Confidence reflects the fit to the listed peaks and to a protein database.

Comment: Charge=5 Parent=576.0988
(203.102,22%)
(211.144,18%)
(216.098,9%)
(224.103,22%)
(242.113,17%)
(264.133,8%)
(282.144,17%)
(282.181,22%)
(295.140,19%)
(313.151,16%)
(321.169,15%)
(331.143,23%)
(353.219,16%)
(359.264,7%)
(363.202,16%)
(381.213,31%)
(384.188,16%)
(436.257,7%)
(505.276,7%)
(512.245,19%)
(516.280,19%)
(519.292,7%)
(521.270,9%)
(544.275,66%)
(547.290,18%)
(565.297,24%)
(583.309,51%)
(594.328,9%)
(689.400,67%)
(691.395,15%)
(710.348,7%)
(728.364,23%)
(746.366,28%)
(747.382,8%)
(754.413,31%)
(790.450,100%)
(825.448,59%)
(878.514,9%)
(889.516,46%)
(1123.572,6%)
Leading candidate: TTPPSVYPLAPGSAAQTNSM[Oxidation]VTLGC[Carbamidomethyl]LVK (high, 90%)
PTMs: oxidation on M20 and carbamidomethylation on C25
Elemental formula: C125H206N32O41S2
Theoretical neutral mass: 2875.4460 Da
Precursor mass error: +4.0 ppm
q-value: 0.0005
Measured neutral mass: 2875.458 Da
Order not fixed by the main ion series: P3-V6, P8-N18, S19-M20, L23-G24, L26-K28
Fragment matches: 359.26 is y3+, 519.29 is y4+, 689.40 is y6+, 790.45 is y7+, 889.52 is y8+, 1123.57 is y10+, 203.10 is b2+, 583.31 is b6+, 746.37 is b7+, 436.26 is y8-H2O++, 282.14 is b3-H2O+, 565.30 is b6-H2O+, 728.36 is b7-H2O+, 211.14 is int PL, 216.10 is int TN, 224.10 is int PGS-H2O, 242.11 is int PGS, 282.18 is int PLA, 313.15 is int APGS, 331.14 is int LGC[Carbamidomethyl], 381.21 is int PPSV, 384.19 is int PGSAA, 512.25 is int PGSAAQ, 544.28 is int PPSVY

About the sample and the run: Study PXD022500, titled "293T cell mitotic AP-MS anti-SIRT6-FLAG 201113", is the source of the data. The sample originates from Homo sapiens. Experimental condition: strain: HEK293T; material: cells; treatment: paclitaxel (mitotic arrest); time: mitosis; medium: DMEM with 10% fetal bovine serum; extract: anti-FLAG immunoprecipitation, in-gel digest. The proteins underwent trypsin digestion. Run on Q Exactive HF, fragmented with HCD.